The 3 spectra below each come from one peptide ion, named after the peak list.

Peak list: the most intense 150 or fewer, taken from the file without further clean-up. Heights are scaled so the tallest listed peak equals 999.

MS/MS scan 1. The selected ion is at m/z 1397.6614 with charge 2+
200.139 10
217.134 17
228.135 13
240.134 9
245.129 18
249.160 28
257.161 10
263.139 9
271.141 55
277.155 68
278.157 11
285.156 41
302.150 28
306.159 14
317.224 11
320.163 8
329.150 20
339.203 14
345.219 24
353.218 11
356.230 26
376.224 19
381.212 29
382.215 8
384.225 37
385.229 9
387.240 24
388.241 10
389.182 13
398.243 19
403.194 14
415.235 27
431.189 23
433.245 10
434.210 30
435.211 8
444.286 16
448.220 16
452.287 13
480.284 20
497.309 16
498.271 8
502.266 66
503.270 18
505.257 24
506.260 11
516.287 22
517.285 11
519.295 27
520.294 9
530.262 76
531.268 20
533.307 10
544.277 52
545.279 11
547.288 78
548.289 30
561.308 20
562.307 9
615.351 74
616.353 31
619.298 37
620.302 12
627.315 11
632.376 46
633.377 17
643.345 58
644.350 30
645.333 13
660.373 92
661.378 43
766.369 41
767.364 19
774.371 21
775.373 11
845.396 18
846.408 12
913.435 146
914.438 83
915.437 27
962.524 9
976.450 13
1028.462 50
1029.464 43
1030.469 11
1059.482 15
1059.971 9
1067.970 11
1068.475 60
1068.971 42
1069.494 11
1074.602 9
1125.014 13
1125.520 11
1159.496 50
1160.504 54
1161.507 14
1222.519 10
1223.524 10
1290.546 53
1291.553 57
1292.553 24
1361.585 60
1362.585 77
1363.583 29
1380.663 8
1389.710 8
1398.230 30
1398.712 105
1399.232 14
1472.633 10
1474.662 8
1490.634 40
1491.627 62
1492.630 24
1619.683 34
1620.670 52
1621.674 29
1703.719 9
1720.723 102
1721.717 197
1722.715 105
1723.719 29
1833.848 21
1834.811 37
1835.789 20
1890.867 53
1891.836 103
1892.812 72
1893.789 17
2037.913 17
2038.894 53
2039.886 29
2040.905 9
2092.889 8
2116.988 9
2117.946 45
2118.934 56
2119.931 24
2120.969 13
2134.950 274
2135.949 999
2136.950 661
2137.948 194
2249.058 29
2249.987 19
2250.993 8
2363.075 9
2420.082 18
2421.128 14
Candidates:
1. LYVGNIPFGITEEAMMDFFNAQMR: secure, 99%
What each peak is: 249.160 = a2 | 271.141 = internal-VGN | 277.155 = b2 | 278.157 = b2 iso1 | 285.156 = internal-GNI | 302.150 = internal-PFG | 306.159 = y2 | 320.163 = internal-YVG | 376.224 = b3 | 384.225 = internal-VGNI | 385.229 = internal-VGNI iso1 | 415.235 = b4-H2O | 433.245 = b4 | 505.257 = y4 | 506.260 = y4 iso1 | 519.295 = a5 | 520.294 = a5 iso1 | 530.262 = b5-NH3 | 531.268 = b5-NH3 iso1 | 547.288 = b5 | 548.289 = b5 iso1 | 619.298 = y5 | 620.302 = y5 iso1 | 632.376 = a6 | 633.377 = a6 iso1 | 643.345 = b6-NH3 | 644.350 = b6-NH3 iso1 | 660.373 = b6 | 661.378 = b6 iso1 | 766.369 = y6 | 913.435 = y7 | 914.438 = y7 iso1 | 915.437 = y7 iso2 | 1028.462 = y8 | 1029.464 = y8 iso1 | 1030.469 = y8 iso2 | 1067.970 = y18²⁺ | 1074.602 = b10 | 1159.496 = y9 | 1160.504 = y9 iso1 | 1161.507 = y9 iso2 | 1290.546 = y10 | 1291.553 = y10 iso1 | 1292.553 = y10 iso2 | 1361.585 = y11 | 1362.585 = y11 iso1 | 1363.583 = y11 iso2 | 1472.633 = y12-H2O | 1490.634 = y12 | 1491.627 = y12 iso1 | 1492.630 = y12 iso2 | 1619.683 = y13 | 1720.723 = y14 | 1721.717 = y14 iso1 | 1722.715 = y14 iso2 | 1723.719 = y14 iso3 | 2037.913 = y17 | 2134.950 = y18

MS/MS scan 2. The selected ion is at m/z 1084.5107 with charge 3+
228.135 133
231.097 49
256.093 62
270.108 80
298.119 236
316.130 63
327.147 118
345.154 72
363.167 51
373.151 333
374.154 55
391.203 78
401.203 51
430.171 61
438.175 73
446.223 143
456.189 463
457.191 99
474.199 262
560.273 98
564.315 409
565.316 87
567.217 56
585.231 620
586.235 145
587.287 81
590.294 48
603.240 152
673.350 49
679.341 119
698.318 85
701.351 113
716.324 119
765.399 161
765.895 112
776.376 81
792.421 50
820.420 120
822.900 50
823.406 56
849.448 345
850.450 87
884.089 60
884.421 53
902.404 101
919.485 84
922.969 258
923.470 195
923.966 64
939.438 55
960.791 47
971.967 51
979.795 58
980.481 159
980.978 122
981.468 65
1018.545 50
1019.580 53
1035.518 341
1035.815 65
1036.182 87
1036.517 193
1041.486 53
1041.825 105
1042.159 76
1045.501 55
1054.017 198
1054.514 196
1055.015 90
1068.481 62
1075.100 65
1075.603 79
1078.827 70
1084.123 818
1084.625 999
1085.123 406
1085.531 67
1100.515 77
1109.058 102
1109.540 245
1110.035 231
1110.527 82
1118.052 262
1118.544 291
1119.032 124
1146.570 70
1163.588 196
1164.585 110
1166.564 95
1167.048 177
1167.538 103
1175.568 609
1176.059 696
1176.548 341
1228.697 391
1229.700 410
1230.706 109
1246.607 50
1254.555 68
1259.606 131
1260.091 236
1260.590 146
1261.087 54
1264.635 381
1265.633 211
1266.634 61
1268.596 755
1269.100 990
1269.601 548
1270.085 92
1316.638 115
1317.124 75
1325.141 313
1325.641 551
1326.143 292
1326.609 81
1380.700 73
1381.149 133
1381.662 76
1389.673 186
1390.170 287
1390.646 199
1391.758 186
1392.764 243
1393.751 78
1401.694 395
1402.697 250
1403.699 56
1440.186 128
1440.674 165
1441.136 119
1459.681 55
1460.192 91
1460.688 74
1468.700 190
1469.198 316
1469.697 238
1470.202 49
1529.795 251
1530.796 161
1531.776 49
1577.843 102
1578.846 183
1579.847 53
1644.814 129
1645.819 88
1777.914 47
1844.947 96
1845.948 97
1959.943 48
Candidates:
1. [+42.0106]-SWGTELWDQFDSLDKHTQWGIDFLER: secure, 99%
What each peak is: 231.097 = internal-TE | 298.119 = b2-H2O | 316.130 = b2 | 345.154 = a3 | 373.151 = b3 | 374.154 = b3 iso1 | 401.203 = internal-GTEL | 430.171 = internal-WDQ | 456.189 = b4-H2O | 457.191 = b4-H2O iso1 | 474.199 = b4 | 564.315 = y4 | 565.316 = y4 iso1 | 585.231 = b5-H2O | 586.235 = b5-H2O iso1 | 603.240 = b5 | 679.341 = y5 | 698.318 = b6-H2O | 701.351 = y11²⁺ | 716.324 = b6 | 765.399 = y12²⁺ | 765.895 = y12²⁺ iso1 | 792.421 = y6 | 849.448 = y7 | 850.450 = y7 iso1 | 902.404 = b7 | 922.969 = y15²⁺ | 923.470 = y15²⁺ iso1 | 923.966 = y15²⁺ iso2 | 971.967 = y16-NH3²⁺ | 980.481 = y16²⁺ | 980.978 = y16²⁺ iso1 | 1035.518 = y8 | 1036.517 = y8 iso1 | 1045.501 = y17-NH3²⁺ | 1054.017 = y17²⁺ | 1054.514 = y17²⁺ iso1 | 1055.015 = y17²⁺ iso2 | 1109.540 = y18-NH3²⁺ | 1110.035 = y18-NH3²⁺ iso1 | 1110.527 = y18-NH3²⁺ iso2 | 1118.052 = y18²⁺ | 1118.544 = y18²⁺ iso1 | 1146.570 = y9-NH3 | 1163.588 = y9 | 1164.585 = y9 iso1 | 1166.564 = y19-H2O²⁺ | 1167.048 = y19-NH3²⁺ | 1175.568 = y19²⁺ | 1259.606 = y20-H2O²⁺ | 1260.091 = y20-NH3²⁺ | 1260.590 = y20-NH3²⁺ iso1 | 1261.087 = y20-NH3²⁺ iso2 | 1264.635 = y10 | 1265.633 = y10 iso1 | 1266.634 = y10 iso2 | 1268.596 = y20²⁺ | 1269.100 = y20²⁺ iso1 | 1269.601 = y20²⁺ iso2 | 1316.638 = y21-NH3²⁺ | 1325.141 = y21²⁺ | 1325.641 = y21²⁺ iso1 | 1326.143 = y21²⁺ iso2 | 1381.149 = y22-NH3²⁺ | 1381.662 = y22-NH3²⁺ iso1 | 1389.673 = y22²⁺ | 1390.170 = y22²⁺ iso1 | 1401.694 = y11 | 1402.697 = y11 iso1 | 1403.699 = y11 iso2 | 1440.186 = y23²⁺ | 1459.681 = y24-H2O²⁺ | 1460.192 = y24-H2O²⁺ iso1 | 1460.688 = y24-H2O²⁺ iso2 | 1468.700 = y24²⁺ | 1469.198 = y24²⁺ iso1 | 1469.697 = y24²⁺ iso2 | 1470.202 = y24²⁺ iso3 | 1529.795 = y12 | 1530.796 = y12 iso1 | 1644.814 = y13 | 1645.819 = y13 iso1 | 1844.947 = y15 | 1845.948 = y15 iso1 | 1959.943 = y16

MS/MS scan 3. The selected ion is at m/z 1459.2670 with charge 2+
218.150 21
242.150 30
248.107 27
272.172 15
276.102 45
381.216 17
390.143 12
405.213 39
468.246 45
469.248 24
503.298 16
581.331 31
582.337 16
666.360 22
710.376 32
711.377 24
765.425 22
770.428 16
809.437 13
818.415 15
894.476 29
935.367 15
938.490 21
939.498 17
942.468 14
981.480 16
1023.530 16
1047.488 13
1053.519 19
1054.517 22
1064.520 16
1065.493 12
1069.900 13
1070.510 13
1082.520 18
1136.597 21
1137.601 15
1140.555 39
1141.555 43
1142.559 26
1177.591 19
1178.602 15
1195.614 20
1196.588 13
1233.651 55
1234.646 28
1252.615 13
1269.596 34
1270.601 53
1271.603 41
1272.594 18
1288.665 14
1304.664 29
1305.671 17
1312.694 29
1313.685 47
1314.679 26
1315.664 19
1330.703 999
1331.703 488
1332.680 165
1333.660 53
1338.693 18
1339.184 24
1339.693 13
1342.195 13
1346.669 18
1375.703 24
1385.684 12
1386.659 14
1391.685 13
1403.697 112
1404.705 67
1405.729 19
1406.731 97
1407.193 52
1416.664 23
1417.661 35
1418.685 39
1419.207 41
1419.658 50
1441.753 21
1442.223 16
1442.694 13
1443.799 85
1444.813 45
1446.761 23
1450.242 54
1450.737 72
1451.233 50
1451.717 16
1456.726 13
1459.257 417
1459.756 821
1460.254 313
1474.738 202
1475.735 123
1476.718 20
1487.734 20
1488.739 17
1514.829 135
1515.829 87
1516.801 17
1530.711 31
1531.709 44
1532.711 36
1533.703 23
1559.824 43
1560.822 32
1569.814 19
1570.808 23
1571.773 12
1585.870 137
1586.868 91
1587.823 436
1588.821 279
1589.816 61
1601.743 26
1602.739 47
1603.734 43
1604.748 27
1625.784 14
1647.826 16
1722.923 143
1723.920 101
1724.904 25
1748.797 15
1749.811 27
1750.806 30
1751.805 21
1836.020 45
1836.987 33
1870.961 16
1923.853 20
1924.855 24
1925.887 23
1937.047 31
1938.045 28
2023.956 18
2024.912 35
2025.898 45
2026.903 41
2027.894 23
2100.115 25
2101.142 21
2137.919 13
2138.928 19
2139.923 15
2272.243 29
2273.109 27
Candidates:
1. LQYLQGDYTLHAAIPPLEEVYSLQR: secure, 99%
What each peak is: 242.150 = b2 | 405.213 = b3 | 503.298 = y4 | 666.360 = y5 | 765.425 = y6 | 818.415 = b7 | 894.476 = y7 | 981.480 = b8 | 1023.530 = y8 | 1064.520 = b9-H2O | 1065.493 = b9-NH3 | 1082.520 = b9 | 1136.597 = y9 | 1137.601 = y9 iso1 | 1177.591 = b10-H2O | 1178.602 = b10-H2O iso1 | 1195.614 = b10 | 1233.651 = y10 | 1234.646 = y10 iso1 | 1304.664 = a11 | 1305.671 = a11 iso1 | 1312.694 = y11-H2O | 1313.685 = y11-NH3 | 1314.679 = y11-NH3 iso1 | 1330.703 = y11 | 1331.703 = y11 iso1 | 1332.680 = b11 | 1338.693 = y23²⁺ | 1339.184 = y23²⁺ iso1 | 1339.693 = y23²⁺ iso2 | 1375.703 = a12 | 1385.684 = b12-H2O | 1386.659 = b12-NH3 | 1403.697 = b12 | 1404.705 = b12 iso1 | 1443.799 = y12 | 1444.813 = y12 iso1 | 1450.242 = precursor-H2O²⁺ | 1450.737 = precursor-H2O²⁺ iso1 | 1451.233 = precursor-H2O²⁺ iso2 | 1456.726 = b13-H2O | 1459.257 = precursor²⁺ | 1459.756 = precursor²⁺ iso1 | 1460.254 = precursor²⁺ iso2 | 1474.738 = b13 | 1475.735 = b13 iso1 | 1514.829 = y13 | 1515.829 = y13 iso1 | 1559.824 = a14 | 1560.822 = a14 iso1 | 1569.814 = b14-H2O | 1570.808 = b14-NH3 | 1585.870 = y14 | 1586.868 = y14 iso1 | 1587.823 = b14 | 1588.821 = b14 iso1 | 1589.816 = b14 iso2 | 1722.923 = y15 | 1723.920 = y15 iso1 | 1836.020 = y16 | 1937.047 = y17 | 1938.045 = y17 iso1 | 2100.115 = y18

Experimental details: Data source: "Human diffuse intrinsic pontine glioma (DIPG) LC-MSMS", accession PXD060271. This sample is of Homo sapiens origin. Digested with trypsin. Peptides were fragmented with HCD and the spectra were recorded on Q Exactive HF.